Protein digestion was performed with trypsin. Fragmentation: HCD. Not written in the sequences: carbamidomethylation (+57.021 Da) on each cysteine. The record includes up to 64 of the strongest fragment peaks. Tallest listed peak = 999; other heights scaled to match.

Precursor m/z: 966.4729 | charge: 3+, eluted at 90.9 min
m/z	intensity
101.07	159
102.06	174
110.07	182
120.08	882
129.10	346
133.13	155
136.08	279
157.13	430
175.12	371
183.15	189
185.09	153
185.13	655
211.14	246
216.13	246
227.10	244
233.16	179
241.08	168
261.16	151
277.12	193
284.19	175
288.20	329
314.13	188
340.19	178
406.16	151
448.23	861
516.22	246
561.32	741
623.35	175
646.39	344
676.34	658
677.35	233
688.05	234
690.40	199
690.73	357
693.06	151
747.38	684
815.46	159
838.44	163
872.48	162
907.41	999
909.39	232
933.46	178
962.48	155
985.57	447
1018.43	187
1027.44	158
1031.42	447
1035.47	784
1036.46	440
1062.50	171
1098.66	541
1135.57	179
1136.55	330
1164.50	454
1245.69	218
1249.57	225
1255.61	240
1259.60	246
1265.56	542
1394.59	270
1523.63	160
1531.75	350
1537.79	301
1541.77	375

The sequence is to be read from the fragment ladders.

Precursor m/z 966.4729, charge 3+, neutral mass 2896.397 Da.

y series read C-terminus first; origin at water plus a proton (19.018):
y1 175.12: +156.10 = R
y2 288.20: +113.08 = L/I
y3 448.23: +160.03 = C(+57.02)
y4 561.32: +113.09 = L/I
y5 676.34: +115.02 = D
y6 747.38: +71.04 = A
y7 907.41: +160.03 = C(+57.02)
y8 1035.47: +128.06 = Q
y9 1164.50: +129.03 = E
y10 1265.56: +101.06 = T
y11 1394.59: +129.03 = E
y12 1523.63: +129.04 = E
From the last y ion to the intact peptide (MH+): 1373.77 = an unread stretch

b ions, from the N-terminus, starting at a proton (1.007):
b2 185.13: +184.12 = a gap that may be A + L/I (this step gives no order)
b3 284.19: +99.06 = V
b(n) 646.39: +362.20 = an unread stretch
b(n) 872.48: +226.09 = a gap that may be E + P (this step gives no order)
b(n) 985.57: +113.09 = L/I
b(n) 1098.66: +113.09 = L/I

Between the cleavages of b 1098.66 and y 1523.63, by the precursor mass: 276.12 = a gap that may be E + F (this step gives no order)

What the steps support is <gap 184.12>V<gap 362.20><gap 226.09>LL<gap 276.12>EETEQCADLCLR; they leave the rest open. L is written for L/I.

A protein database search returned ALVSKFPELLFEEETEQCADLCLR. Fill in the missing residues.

AL weighs 184.121, for the gap of 184.12.
SKF weighs 362.195, for the gap of 362.20.
PE weighs 226.095, for the gap of 226.09.
FE weighs 276.111, for the gap of 276.12.
Total: 2896.399 Da calculated, 2896.397 Da from the precursor.

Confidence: 0.99
Annotated peaks: [(907.41, "y7"), (120.08, "imm F"), (448.23, "y3"), (1035.47, "y8"), (561.32, "y4"), (747.38, "y6"), (676.34, "y5"), (185.13, "b2"), (1265.56, "y10"), (1098.66, "b10"), (1164.50, "y9"), (985.57, "b9"), (157.13, "a2"), (175.12, "y1"), (646.39, "b6"), (288.20, "y2"), (1394.59, "y11"), (216.13, "internal SK"), (227.10, "internal PE"), (277.12, "internal FE"), (1018.43, "y8-NH3"), (233.16, "internal LF-CO"), (340.19, "internal PEL"), (284.19, "b3"), (102.06, "imm E"), (872.48, "b8"), (1523.63, "y12"), (101.07, "imm Q"), (261.16, "internal LF"), (406.16, "internal FEE")]